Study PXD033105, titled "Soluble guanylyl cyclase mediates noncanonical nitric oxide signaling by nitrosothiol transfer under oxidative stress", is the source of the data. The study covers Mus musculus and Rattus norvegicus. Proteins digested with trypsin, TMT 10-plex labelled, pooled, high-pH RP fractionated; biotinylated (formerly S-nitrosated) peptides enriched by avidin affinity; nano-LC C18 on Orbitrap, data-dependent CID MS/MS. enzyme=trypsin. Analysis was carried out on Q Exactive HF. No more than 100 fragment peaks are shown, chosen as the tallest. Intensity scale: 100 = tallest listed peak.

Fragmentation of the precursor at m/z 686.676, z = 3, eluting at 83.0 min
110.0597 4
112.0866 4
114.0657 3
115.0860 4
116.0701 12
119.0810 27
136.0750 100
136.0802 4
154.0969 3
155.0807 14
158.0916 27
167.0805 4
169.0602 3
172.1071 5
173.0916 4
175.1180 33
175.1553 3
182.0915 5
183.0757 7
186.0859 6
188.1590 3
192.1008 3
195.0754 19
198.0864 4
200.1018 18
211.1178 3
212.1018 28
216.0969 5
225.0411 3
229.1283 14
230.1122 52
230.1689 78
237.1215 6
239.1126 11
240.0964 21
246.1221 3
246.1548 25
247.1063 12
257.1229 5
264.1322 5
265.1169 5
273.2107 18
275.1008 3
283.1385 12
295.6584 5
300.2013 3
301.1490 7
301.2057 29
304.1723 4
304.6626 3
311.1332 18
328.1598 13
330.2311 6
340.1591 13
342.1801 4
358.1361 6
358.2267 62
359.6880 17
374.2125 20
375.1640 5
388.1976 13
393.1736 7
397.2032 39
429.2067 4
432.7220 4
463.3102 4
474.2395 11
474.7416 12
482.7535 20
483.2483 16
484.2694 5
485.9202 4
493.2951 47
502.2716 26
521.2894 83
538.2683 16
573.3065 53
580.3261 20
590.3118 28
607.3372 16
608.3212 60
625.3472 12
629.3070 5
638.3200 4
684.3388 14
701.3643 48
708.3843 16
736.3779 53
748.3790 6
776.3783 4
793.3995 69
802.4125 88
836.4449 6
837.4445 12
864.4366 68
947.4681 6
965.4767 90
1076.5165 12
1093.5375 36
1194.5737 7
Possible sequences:
  [TMT6plex]-AGYSQGATQYTQAQQAR	confident, 99%
Mods: a TMT 6/10/11-plex tag on the N-terminus
Elemental formula: C84[13C]4H137N26[15N]O30
Intensity explained: 80%
Backbone bonds with an ion: 16 of 16
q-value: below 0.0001
Neutral mass: 2057.006 Da
Peak annotations: imm. Y (136.0750), b8 (965.4767), y7 (802.4125), b3 (521.2894), intact tag (230.1689), b6 (793.3995), b7 (864.4366), b2 (358.2267), b4 (608.3212), b5 (736.3779), y5 (573.3065), int. TQ (230.1122), y6 (701.3643), a3 (493.2951), b9 (1093.5375), y1 (175.1180), b1 (301.2057), int. TQ-H2O (212.1018), b4-H2O (590.3118), y1-NH3 (158.0916), y4 (502.2716), y2 (246.1548), a4 (580.3261), y3 (374.2125), int. QA (200.1018), a1 (273.2107), a5 (708.3843), y9-H2O^2 (538.2683), y2-NH3 (229.1283), int. AT-H2O (155.0807), y6-NH3 (684.3388), int. QAQ (328.1598), int. YT-H2O (247.1063), y8-H2O^2 M+1 (474.7416), b9-NH3 (1076.5165), int. ATQ-H2O (283.1385), y8-H2O^2 (474.2395), int. TQY (393.1736), int. ATQ (301.1490), y10 (1194.5737), int. QG (186.0859), a2 (330.2311), int. YT-CO (237.1215), a7 (836.4449), b8-H2O (947.4681), int. QQ (257.1229), int. QA-CO (172.1071), int. TQY-H2O (375.1640), int. YT (265.1169), int. SQ (216.0969), int. AT (173.0916), b6-NH3 (776.3783), int. TQAQ (429.2067), int. SQ-H2O (198.0864), imm. R-NH3 (112.0866)